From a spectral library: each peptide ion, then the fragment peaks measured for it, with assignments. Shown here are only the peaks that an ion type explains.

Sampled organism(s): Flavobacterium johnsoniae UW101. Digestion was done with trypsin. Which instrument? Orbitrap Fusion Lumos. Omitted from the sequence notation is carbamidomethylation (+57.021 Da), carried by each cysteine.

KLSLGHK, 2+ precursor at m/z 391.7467
86.096 (62) "Imm-L/I"
101.107 (129) "a1"
110.071 (390) "Imm-H"
129.102 (999) "y1-H2O"
130.086 (158) "y1-NH3"
147.112 (157) "y1"
167.092 (134) "int(GH-CO)"
195.087 (247) "int(GH)"
224.175 (81) "b2-H2O"
225.159 (75) "b2-NH3"
266.160 (161) "y2-H2O"
284.172 (155) "y2"
308.172 (74) "int(LGH)"
323.182 (87) "y3-H2O"
341.192 (225) "y3"
395.203 (169) "int(SLGH)"
454.276 (92) "y4"
523.297 (135) "y5-H2O"
541.308 (559) "y5"
636.380 (184) "b6"
654.393 (426) "y6"
Posterior probability: 99%

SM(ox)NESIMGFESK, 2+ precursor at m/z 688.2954
129.102 (364) "y1-H2O"
147.113 (211) "y1"
171.076 (290) "b2-CH4SO"
234.144 (539) "y2"
235.074 (604) "b2"
345.176 (352) "y3-H2O"
567.277 (758) "y5"
698.317 (999) "y6"
811.399 (538) "y7"
898.432 (935) "y8"
1027.479 (324) "y9"
1124.488 (287) "y10-NH3"
1141.519 (861) "y10"
Posterior probability: 99%

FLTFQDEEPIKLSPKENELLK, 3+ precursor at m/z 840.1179
215.138 (50) "int(LT)"
221.128 (423) "int(TF-CO)"
233.164 (999) "a2"
242.186 (50) "y2-H2O"
244.093 (84) "int(QD)"
249.122 (169) "int(TF)"
259.092 (52) "int(EE)"
260.196 (116) "y2"
261.159 (498) "b2"
276.134 (91) "int(FQ)"
339.238 (193) "int(PIK)"
344.197 (243) "b3-H2O"
362.207 (227) "b3"
373.135 (83) "int(QDE)"
373.280 (89) "y3"
377.181 (51) "int(TFQ)"
391.161 (65) "int(FQD)"
492.211 (50) "int(TFQD)"
502.176 (57) "int(QDEE)"
539.354 (71) "int(PIKLS)"
598.283 (52) "int(PKENE)"
616.366 (104) "y5"
649.886 (100) "y11 2+"
711.365 (146) "int(PKENEL)"
745.409 (82) "y6"
754.955 (258) "y13 2+"
810.468 (75) "y14-H2O 2+"
819.472 (80) "y14 2+"
883.997 (104) "y15 2+"
884.496 (131) "y15 2+ isotope"
941.511 (430) "y16 2+"
970.555 (544) "y8"
996.535 (64) "y17-H2O 2+"
997.029 (263) "y17-NH3 2+"
1005.538 (199) "y17 2+"
1006.041 (296) "y17 2+ isotope"
1039.567 (76) "y9-H2O"
1057.586 (454) "y9"
1079.074 (253) "y18 2+"
1129.596 (400) "y19 2+"
1152.657 (64) "y10-H2O"
1153.652 (88) "y10-NH3"
1170.671 (304) "y10"
1298.767 (214) "y11"
1508.901 (312) "y13"
Posterior probability: 99%